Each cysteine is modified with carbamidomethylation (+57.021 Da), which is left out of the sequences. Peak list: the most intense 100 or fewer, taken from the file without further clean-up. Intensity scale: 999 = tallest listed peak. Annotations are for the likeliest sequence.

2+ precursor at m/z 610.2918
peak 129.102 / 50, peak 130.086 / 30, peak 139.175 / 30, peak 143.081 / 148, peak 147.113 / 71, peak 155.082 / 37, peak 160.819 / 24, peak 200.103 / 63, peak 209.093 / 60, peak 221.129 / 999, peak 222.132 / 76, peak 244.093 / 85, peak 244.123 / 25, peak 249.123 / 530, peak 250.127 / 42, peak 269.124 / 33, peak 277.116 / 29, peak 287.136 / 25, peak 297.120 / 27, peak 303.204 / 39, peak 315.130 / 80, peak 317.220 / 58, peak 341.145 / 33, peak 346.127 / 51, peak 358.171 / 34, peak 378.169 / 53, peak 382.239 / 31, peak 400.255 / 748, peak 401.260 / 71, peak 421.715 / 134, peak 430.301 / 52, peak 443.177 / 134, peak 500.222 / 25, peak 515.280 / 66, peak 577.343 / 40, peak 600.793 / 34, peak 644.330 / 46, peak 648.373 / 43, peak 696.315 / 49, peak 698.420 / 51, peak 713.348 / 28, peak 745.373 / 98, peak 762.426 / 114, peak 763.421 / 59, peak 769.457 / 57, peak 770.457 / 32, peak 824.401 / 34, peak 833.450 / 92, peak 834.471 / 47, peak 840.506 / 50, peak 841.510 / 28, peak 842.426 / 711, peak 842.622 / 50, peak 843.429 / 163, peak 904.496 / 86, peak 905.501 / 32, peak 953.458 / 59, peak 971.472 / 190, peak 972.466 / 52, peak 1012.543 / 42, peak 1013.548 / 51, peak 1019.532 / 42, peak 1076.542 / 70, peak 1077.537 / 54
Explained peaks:
y(1)-H2O	129.102
y(1)-NH3	130.086
y(1)	147.113
int. PG	155.082
a(2)	221.129
a(2)+i	222.132
b(2)	249.123
b(2)+i	250.127
int. FE	277.116
y(3)	303.204
int. TED	346.127
b(3)	378.169
y(4)	400.255
y(4)+i	401.260
y(8)²⁺	421.715
int. PTED	443.177
y(5)	515.280
y(6)	644.330
y(7)	745.373
y(8)-H2O	824.401
y(8)	842.426
y(8)+i	843.429
y(9)-H2O	953.458
y(9)	971.472
Hits:
- TFEPTEDPGVK, probable, 90%
Modified residues: none; Elemental formula: C54H82N12O20; Calculated mass: 1218.5768 Da; Error: -6.4 ppm; Share of listed intensity explained: 69%; Bonds covered: 8 of 10; Species: Ramazzottius varieornatus; Observed mass: 1218.569 Da

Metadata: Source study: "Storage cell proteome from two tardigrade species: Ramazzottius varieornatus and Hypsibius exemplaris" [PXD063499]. Species in the dataset: Ramazzottius varieornatus and Hypsibius exemplaris. Experimental condition: material: storage cells; treatment: starved 48 h. Protease: trypsin. Recorded with HCD fragmentation (instrument: Orbitrap Exploris 480).